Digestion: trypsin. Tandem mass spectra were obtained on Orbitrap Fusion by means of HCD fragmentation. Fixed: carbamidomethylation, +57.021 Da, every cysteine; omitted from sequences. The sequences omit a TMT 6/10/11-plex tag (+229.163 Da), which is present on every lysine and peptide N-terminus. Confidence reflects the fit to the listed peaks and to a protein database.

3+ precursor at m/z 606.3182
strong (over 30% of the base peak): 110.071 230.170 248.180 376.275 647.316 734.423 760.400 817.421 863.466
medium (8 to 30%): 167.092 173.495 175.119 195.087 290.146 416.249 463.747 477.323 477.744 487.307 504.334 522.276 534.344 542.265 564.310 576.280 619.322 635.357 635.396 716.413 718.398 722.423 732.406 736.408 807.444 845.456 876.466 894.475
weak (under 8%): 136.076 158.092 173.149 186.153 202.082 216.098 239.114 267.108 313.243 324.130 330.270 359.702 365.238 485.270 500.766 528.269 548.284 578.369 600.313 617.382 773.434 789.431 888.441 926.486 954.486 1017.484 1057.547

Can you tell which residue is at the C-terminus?
Lysine (K)

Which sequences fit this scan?
WCAIGHEETQK
Match confidence: 99%
Alternatives: nothing close

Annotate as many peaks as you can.
mz,ion
376.275,y1
504.334,y2
734.423,y4
863.466,y5
500.766,y6^2
1057.547,y7
416.249,b1
576.280,b2
647.316,b3
760.400,b4
817.421,b5
954.486,b6
477.744,b6^2
542.265,b7^2
487.307,y2-17
716.413,y4-18
845.456,y5-18
548.284,a2
619.322,a3
732.406,a4
789.431,a5
926.486,a6
600.313,precursor-18^3
167.092,GH-28 internal
195.087,GH internal
239.114,HE-28 internal
267.108,HE internal
324.130,GHE internal
110.071,H immonium
230.170,intact tag
Further peaks fit a co-eluting peptide: YEITASNSSGTTK (3+), giving y2 477.323, b2 522.276, y3 578.369, b3 635.357, y4 635.396, y5 722.423, b4 736.408, b5 807.444, b6 894.475